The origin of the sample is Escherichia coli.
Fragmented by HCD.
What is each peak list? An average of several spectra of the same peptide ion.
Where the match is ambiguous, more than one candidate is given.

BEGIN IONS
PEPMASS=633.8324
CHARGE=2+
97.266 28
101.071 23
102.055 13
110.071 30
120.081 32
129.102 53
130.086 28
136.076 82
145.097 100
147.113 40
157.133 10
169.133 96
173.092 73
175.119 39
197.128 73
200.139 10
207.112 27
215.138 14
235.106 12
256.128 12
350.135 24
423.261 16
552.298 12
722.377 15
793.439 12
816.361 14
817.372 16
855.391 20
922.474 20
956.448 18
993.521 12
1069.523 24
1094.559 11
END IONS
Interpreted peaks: 147.113 is y1 | 423.261 is y3 | 552.298 is y4 | 793.439 is y6 | 922.474 is y7 | 993.521 is y8 | 1094.559 is y9 | 173.092 is b2 | 129.102 is y1-H2O | 130.086 is y1-NH3 | 256.128 is b3-H2O | 145.097 is a2 | 101.071 is Q immonium | 102.055 is E immonium | 136.076 is Y immonium
First choice: TATAQ(deam)QLEYLK [fairly confident, 95%]
Modifications: deamidation on Q5
Calculated mass: 1265.6503 Da
Species: Escherichia coli
Order not fixed by the main ion series: T1-A2, Q6-L7, Y9-L10